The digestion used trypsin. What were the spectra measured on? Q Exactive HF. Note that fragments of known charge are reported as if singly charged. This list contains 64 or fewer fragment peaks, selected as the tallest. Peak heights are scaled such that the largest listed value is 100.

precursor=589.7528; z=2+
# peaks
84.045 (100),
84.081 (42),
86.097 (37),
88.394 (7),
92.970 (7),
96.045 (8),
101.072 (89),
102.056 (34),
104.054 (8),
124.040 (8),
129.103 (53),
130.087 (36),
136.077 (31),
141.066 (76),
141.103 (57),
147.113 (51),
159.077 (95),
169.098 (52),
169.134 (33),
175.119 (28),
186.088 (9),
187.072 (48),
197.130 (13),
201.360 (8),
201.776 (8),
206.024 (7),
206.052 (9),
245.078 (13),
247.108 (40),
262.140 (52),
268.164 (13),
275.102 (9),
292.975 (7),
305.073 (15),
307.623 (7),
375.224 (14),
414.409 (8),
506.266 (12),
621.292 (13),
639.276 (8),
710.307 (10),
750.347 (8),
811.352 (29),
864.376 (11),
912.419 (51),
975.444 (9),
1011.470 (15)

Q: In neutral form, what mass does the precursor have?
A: 1177.491 Da [(m/z − 1.00728) × 2].

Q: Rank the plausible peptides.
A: GEQNEDMLDK
Match confidence: 99%

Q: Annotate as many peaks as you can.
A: y1 = 147.11, y2 = 262.14, y3 = 375.22, y4 = 506.27, y5 = 621.29, y7 = 864.38, b2 = 187.07, y1-H2O = 129.10, y1-NH3 = 130.09, a2 = 159.08, immonium E-H2O = 84.05, immonium K-NH3 = 84.08, immonium L/I = 86.10, immonium Q = 101.07, immonium E = 102.06, immonium M = 104.05